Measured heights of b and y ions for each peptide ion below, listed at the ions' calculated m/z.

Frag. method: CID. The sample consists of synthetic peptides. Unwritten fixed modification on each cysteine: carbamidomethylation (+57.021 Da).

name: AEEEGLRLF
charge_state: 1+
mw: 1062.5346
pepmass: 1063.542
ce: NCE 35
ions:
  330.1296: 1  # b(3)
  435.2714: 3  # y(3)
  459.1722: 2  # b(4)
  516.1936: 1  # b(5)
  548.3555: 2  # y(4)
  605.3770: 73  # y(5)
  629.2777: 6  # b(6)
  734.4196: 52  # y(6)
  785.3788: 62  # b(7)
  863.4622: 100  # y(7)
  898.4629: 24  # b(8)
  992.5048: 2  # y(8)

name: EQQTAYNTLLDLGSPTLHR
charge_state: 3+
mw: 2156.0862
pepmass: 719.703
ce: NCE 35
ions:
  213.1346: 1  # y(3)^2+
  258.1085: 1  # b(2)
  312.1779: 1  # y(2)
  312.1848: 1  # y(5)^2+
  355.7008: 1  # y(6)^2+
  384.2116: 1  # y(7)^2+
  386.1670: 1  # b(3)
  425.2619: 2  # y(3)
  487.2147: 1  # b(4)
  498.2671: 2  # y(9)^2+
  526.3096: 1  # y(4)
  554.8091: 2  # y(10)^2+
  558.2518: 1  # b(5)
  611.3511: 2  # y(11)^2+
  623.3624: 3  # y(5)
  661.8750: 5  # y(12)^2+
  710.3944: 6  # y(6)
  718.8964: 1  # y(13)^2+
  767.4158: 5  # y(7)
  800.4281: 100  # y(14)^2+
  835.9467: 46  # y(15)^2+
  880.4999: 2  # y(8)
  886.4705: 45  # y(16)^2+
  936.4058: 1  # b(8)
  950.4998: 22  # y(17)^2+
  991.9945: 1  # b(18)^2+
  995.5269: 3  # y(9)
  1014.5291: 1  # y(18)^2+
  1049.4899: 1  # b(9)
  1108.6110: 1  # y(10)
  1162.5739: 1  # b(10)
  1221.6949: 1  # y(11)
  1277.6008: 1  # b(11)
  1322.7427: 1  # y(12)
  1390.6849: 1  # b(12)
  1599.8489: 1  # y(14)

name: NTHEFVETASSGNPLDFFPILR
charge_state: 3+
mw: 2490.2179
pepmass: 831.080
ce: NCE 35
ions:
  241.6033: 1  # b(4)^2+
  288.2030: 5  # y(2)
  315.1375: 2  # b(5)^2+
  323.2078: 1  # y(5)^2+
  353.1568: 3  # b(3)
  401.2871: 5  # y(3)
  429.1931: 6  # b(7)^2+
  454.2554: 4  # y(7)^2+
  482.1994: 4  # b(4)
  498.3398: 99  # y(4)
  515.2354: 7  # b(9)^2+
  558.7515: 6  # b(10)^2+
  559.3239: 72  # y(9)^2+
  602.2675: 7  # b(11)^2+
  616.3453: 16  # y(10)^2+
  629.2678: 19  # b(5)
  630.7782: 8  # b(12)^2+
  645.4083: 65  # y(5)
  687.7997: 57  # b(13)^2+
  728.3362: 16  # b(6)
  731.8881: 15  # y(13)^2+
  736.3260: 17  # b(14)^2+
  767.4066: 20  # y(14)^2+
  792.4767: 92  # y(6)
  792.8681: 92  # b(15)^2+
  817.9305: 7  # y(15)^2+
  850.3815: 35  # b(16)^2+
  857.3788: 13  # b(7)
  882.4518: 12  # y(16)^2+
  907.5036: 45  # y(7)
  923.9158: 67  # b(17)^2+
  931.9860: 11  # y(17)^2+
  958.4265: 13  # b(8)
  997.4500: 100  # b(18)^2+
  1005.5202: 4  # y(18)^2+
  1020.5877: 13  # y(8)
  1029.4636: 17  # b(9)
  1045.9763: 11  # b(19)^2+
  1070.0415: 2  # y(19)^2+
  1102.5184: 20  # b(20)^2+
  1116.4956: 14  # b(10)
  1117.6405: 66  # y(9)
  1138.5709: 5  # y(20)^2+
  1159.0604: 24  # b(21)^2+
  1203.5277: 4  # b(11)
  1231.6833: 10  # y(10)
  1260.5491: 8  # b(12)
  1288.7048: 9  # y(11)
  1374.5920: 29  # b(13)
  1375.7368: 13  # y(12)
  1462.7689: 2  # y(13)
  1533.8060: 1  # y(14)
  1584.7289: 1  # b(15)
  1846.8242: 1  # b(17)

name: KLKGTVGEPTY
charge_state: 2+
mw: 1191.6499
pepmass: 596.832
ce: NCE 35
ions:
  182.0812: 2  # y(1)
  242.1863: 4  # b(2)
  283.1288: 8  # y(2)
  370.2813: 6  # b(3)
  380.1816: 67  # y(3)
  407.2451: 1  # b(8)^2+
  427.3027: 1  # b(4)
  455.7715: 9  # b(9)^2+
  476.2427: 1  # y(9)^2+
  506.2953: 40  # b(10)^2+
  509.2242: 1  # y(4)
  528.3504: 5  # b(5)
  566.2457: 5  # y(5)
  627.4188: 18  # b(6)
  665.3141: 4  # y(6)
  684.4403: 5  # b(7)
  766.3618: 1  # y(7)
  813.4828: 100  # b(8)
  823.3832: 5  # y(8)
  910.5356: 2  # b(9)
  951.4782: 7  # y(9)
  1011.5833: 4  # b(10)
  1064.5623: 8  # y(10)

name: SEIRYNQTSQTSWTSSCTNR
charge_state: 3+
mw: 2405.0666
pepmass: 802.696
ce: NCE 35
ions:
  289.1619: 3  # y(2)
  319.1398: 1  # y(5)^2+
  325.1689: 1  # b(5)^2+
  330.1660: 1  # b(3)
  362.6558: 1  # y(6)^2+
  382.1903: 1  # b(6)^2+
  390.2096: 8  # y(3)
  413.1796: 1  # y(7)^2+
  446.2196: 2  # b(7)^2+
  486.2671: 5  # b(4)
  496.7434: 4  # b(8)^2+
  506.2193: 4  # y(8)^2+
  540.2595: 5  # b(9)^2+
  549.7353: 4  # y(9)^2+
  550.2402: 29  # y(4)
  600.2591: 5  # y(10)^2+
  604.2888: 10  # b(10)^2+
  637.2722: 52  # y(5)
  649.3304: 7  # b(5)
  654.8126: 32  # b(11)^2+
  664.2884: 5  # y(11)^2+
  698.3286: 27  # b(12)^2+
  707.8044: 10  # y(12)^2+
  724.3043: 69  # y(6)
  758.3282: 26  # y(13)^2+
  763.3734: 9  # b(6)
  791.3682: 100  # b(13)^2+
  822.3575: 2  # y(14)^2+
  825.3519: 82  # y(7)
  841.8921: 38  # b(14)^2+
  885.4081: 24  # b(15)^2+
  891.4319: 11  # b(7)
  928.9241: 10  # b(16)^2+
  960.9107: 2  # y(16)^2+
  992.4796: 10  # b(8)
  1008.9395: 10  # b(17)^2+
  1011.4313: 42  # y(8)
  1038.9612: 2  # y(17)^2+
  1079.5116: 10  # b(9)
  1095.5033: 11  # y(18)^2+
  1098.4633: 24  # y(9)
  1116.4847: 10  # b(19)^2+
  1160.0245: 1  # y(19)^2+
  1199.5110: 14  # y(10)
  1207.5702: 6  # b(10)
  1308.6179: 4  # b(11)
  1327.5696: 4  # y(11)
  1395.6499: 6  # b(12)
  1414.6016: 3  # y(12)
  1515.6493: 1  # y(13)
  1581.7292: 1  # b(13)
  1643.7078: 1  # y(14)
  1769.8090: 1  # b(15)

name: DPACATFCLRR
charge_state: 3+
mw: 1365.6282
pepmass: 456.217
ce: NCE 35
ions:
  166.1137: 1  # y(2)^2+
  175.1190: 2  # y(1)
  213.0870: 13  # b(2)
  222.6557: 1  # y(3)^2+
  284.1241: 19  # b(3)
  302.6710: 2  # y(4)^2+
  331.2201: 1  # y(2)
  376.2052: 11  # y(5)^2+
  444.1548: 34  # b(4)
  444.3041: 34  # y(3)
  515.1918: 3  # b(5)
  542.2629: 100  # y(8)^2+
  596.7655: 2  # b(10)^2+
  604.3348: 1  # y(4)
  616.2396: 2  # b(6)
  626.3079: 4  # y(10)^2+
  751.4032: 1  # y(5)
  763.3079: 1  # b(7)
  852.4509: 1  # y(6)
  923.3386: 1  # b(8)
  923.4880: 1  # y(7)
  1036.4226: 1  # b(9)